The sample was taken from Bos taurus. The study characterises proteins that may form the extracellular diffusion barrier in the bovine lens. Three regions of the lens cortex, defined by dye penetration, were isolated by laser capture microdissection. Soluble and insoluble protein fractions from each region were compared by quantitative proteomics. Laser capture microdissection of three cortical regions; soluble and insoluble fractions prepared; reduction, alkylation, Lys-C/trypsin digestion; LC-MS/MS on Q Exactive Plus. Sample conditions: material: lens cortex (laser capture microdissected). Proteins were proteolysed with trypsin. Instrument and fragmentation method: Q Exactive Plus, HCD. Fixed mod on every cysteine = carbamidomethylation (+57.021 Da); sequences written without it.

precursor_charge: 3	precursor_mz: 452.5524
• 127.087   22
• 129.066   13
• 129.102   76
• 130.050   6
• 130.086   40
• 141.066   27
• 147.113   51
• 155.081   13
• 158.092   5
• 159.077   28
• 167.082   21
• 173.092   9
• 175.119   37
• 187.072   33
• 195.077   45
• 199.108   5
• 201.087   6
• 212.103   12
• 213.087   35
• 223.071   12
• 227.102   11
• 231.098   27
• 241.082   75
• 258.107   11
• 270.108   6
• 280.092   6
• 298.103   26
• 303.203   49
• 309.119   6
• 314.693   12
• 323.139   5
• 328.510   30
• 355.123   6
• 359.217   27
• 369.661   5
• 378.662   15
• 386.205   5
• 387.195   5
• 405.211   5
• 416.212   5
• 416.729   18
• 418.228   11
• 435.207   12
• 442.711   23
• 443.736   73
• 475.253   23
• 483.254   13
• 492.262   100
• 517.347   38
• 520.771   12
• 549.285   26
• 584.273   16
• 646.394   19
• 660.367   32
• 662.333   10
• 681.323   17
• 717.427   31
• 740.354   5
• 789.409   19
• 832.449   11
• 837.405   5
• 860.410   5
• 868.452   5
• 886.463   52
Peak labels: 492.262 = y10^2; 129.102 = y1-H2O; 241.082 = b2-H2O; 443.736 = y9^2; 886.463 = y9; 147.113 = y1; 303.203 = y3; 130.086 = y1-NH3; 187.072 = int(EG); 660.367 = y7; 159.077 = int(EG-CO); 231.098 = a2; 298.103 = b3-H2O; 549.285 = y12^2; 475.253 = y5; 127.087 = int(GP-CO); 789.409 = y8; 483.254 = y10-H2O^2; 155.081 = int(GP); 520.771 = y11^2; 212.103 = int(GGP); 227.102 = int(PE); 418.228 = y4; 355.123 = b4-H2O; 199.108 = int(PE-CO); 386.205 = y8-H2O^2; 868.452 = y9-H2O
Putative IDs:
- EEGGPPEGKGDGVK (0.99)
Modifications: none
Chemical formula: C56H90N16O23
Precursor mass error: -0.8 ppm
Matched intensity: 60%
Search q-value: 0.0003
Protein: Filensin (BFSP1, Q06002)
Species: Bos taurus
Order not shown by the fragments: G8-K9, G12-V13